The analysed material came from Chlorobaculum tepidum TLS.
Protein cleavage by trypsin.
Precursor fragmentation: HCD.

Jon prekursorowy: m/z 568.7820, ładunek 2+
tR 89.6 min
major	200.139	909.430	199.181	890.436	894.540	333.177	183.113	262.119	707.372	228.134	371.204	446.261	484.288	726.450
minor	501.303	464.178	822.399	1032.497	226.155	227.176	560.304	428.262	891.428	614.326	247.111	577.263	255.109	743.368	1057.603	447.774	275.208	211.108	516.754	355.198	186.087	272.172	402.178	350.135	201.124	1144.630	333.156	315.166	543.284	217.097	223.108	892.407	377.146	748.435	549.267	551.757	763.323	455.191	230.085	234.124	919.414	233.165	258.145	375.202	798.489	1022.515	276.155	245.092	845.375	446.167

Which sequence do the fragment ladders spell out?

The neutral mass calculated from the precursor m/z 568.7820 and charge 2+ is 1135.549 Da.

Series: y; read from: C-terminus; start: water plus a proton (19.018):
y2 276.155: +257.137 = a gap that fits E + K, or R + T (order open)
y3 333.177: +57.022 = G
y4 446.261: +113.084 = L/I
y5 560.304: +114.043 = N
y6 707.372: +147.068 = F
y7 822.399: +115.027 = D
y8 909.430: +87.031 = S
y9 1022.515: +113.085 = L/I
From the last y ion to the intact peptide (MH+): 114.04 = N

b ladder (N-terminus first), start = proton (1.007):
b2 228.134: +227.127 = a gap that fits A + R, or L/I + N, or Q + V (order open)
b3 315.166: +87.032 = S
b5 577.263: +262.097 = a gap that fits D + F, or M + M (order open)

These singly charged ions give only part of the sequence: NLSDFNLG[257.137 Da]. Mass does not tell L from I, so L stands for either.

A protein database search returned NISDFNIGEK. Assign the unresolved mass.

Gap 257.137 -> EK (257.138)
Whole peptide: calculated 1135.551 Da, measured 1135.549.

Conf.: 0.99
Assigned peaks: {"276.155": "y(2)", "333.177": "y(3)", "446.261": "y(4)", "560.304": "y(5)", "707.372": "y(6)", "822.399": "y(7)", "909.430": "y(8)", "1022.515": "y(9)", "228.134": "b(2)", "315.166": "b(3)", "577.263": "b(5)", "258.145": "y(2)-H2O", "891.428": "y(8)-H2O", "892.407": "y(8)-NH3", "211.108": "b(2)-NH3", "200.139": "a(2)", "549.267": "a(5)", "183.113": "int(IS-H2O)", "201.124": "int(IS)", "234.124": "int(FN-CO)", "262.119": "int(FN)", "350.135": "int(SDF)", "375.202": "int(FNI)", "377.146": "int(DFN)", "464.178": "int(SDFN)"}
Likely also present: IIFNASYPAPKPEKK, charge 3, m/z 568.32; its peaks: b(2) 227.176, y(2) 275.208, y(4) 501.303, y(6) 726.450, y(8) 894.540, y(9) 1057.603, y(10) 1144.630